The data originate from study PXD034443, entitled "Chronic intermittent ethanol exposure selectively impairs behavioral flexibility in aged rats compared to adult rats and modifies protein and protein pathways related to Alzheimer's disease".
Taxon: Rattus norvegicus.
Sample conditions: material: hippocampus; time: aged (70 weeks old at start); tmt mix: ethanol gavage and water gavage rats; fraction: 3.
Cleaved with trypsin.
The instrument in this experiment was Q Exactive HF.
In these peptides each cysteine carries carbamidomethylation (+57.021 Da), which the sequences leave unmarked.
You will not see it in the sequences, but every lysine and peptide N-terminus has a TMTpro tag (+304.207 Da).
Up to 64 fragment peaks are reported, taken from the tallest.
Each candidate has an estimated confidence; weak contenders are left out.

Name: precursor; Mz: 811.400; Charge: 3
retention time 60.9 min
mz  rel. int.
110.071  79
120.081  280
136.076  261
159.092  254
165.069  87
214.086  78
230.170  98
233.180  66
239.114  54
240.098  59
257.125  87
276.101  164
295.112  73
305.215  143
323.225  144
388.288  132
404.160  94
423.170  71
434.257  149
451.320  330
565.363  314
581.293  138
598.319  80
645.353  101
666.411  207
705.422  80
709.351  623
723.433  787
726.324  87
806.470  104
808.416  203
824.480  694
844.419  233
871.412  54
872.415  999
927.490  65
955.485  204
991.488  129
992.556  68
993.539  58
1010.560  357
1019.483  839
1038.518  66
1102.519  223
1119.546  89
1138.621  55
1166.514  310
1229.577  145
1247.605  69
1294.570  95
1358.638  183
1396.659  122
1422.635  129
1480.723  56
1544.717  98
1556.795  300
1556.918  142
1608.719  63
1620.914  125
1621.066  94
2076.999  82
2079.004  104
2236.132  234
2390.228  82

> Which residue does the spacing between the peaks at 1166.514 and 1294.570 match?
Peak-to-peak difference 128.056; matches glutamine (Q), residue mass 128.059.

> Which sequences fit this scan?
EM(+15.99)QYFM(+15.99)QQWTGTNK, 0.99

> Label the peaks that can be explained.
b4 (872.415); b5 (1019.483); y4 (723.433); y5 (824.480); b3 (709.351); y6 (1010.560); y1 (451.320); y2 (565.363); b6 (1166.514); Imm-F (120.081); Imm-Y (136.076); Imm-W (159.092); a4 (844.419); b6-CH4SO (1102.519); y3 (666.411); b5-CH4SO (955.485); b4-CH4SO (808.416); b8-CH4SO (1358.638); M(+15.99)Q internal (276.101); b1 (434.257); cleaved tag (305.215); b2 (581.293); a5 (991.488); b8 (1422.635); y5-H2O (806.470); b3-CH4SO (645.353); b9-CH4SO (1544.717); b7 (1294.570); M(+15.99)QQ internal (404.160); QQ internal (257.125); y4-H2O (705.422); FM(+15.99) internal (295.112); FM(+15.99)Q internal (423.170); y6-H2O (992.556); b9 (1608.719); y6-NH3 (993.539); y7 (1138.621)

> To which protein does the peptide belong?
Microtubule-associated protein 1B (Map1b, P15205), residues 433 to 446.

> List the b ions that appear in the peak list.
b1, b2, b3, b4, b5, b6, b7, b8 and b9.

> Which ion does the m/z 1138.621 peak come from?
That's y7 at m/z 1138.621, in other words the last 7 residues (QWTGTNK), charge 1+.

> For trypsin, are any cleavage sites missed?
Zero.